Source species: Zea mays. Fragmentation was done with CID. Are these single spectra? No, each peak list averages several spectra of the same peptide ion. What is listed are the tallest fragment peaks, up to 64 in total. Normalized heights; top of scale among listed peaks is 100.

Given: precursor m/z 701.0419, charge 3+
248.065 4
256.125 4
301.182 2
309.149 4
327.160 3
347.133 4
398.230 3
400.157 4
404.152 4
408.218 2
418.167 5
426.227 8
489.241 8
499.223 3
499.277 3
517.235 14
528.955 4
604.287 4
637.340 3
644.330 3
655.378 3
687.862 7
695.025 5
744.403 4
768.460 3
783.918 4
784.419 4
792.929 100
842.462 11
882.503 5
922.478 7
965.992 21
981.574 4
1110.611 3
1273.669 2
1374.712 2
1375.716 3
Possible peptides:
* GISC(cam)VPITYEVNLRPTPGK [near certain]
Calculated mass: 2100.1038 Da | Order not shown by the fragments: G1-I2, P15-T16, P17-K19
Annotated peaks: 248.065 [int. SC(cam)], 256.125 [int. TPG], 301.182 [y3], 347.133 [int. SC(cam)V], 400.157 [b4-H2O], 418.167 [b4], 489.241 [a5], 499.223 [b5-H2O], 499.277 [y5], 517.235 [b5], 604.287 [int. PITYE], 637.340 [y11²⁺], 644.330 [y17³⁺], 655.378 [y6], 687.862 [y12²⁺], 695.025 [precursor-H2O³⁺], 744.403 [y13²⁺], 768.460 [y7], 783.918 [y14-H2O²⁺], 784.419 [y14-NH3²⁺], 792.929 [y14²⁺], 842.462 [y15²⁺], 882.503 [y8], 922.478 [y16²⁺], 965.992 [y17²⁺], 981.574 [y9], 1110.611 [y10], 1273.669 [y11], 1374.712 [y12], 1375.716 [y12 iso1]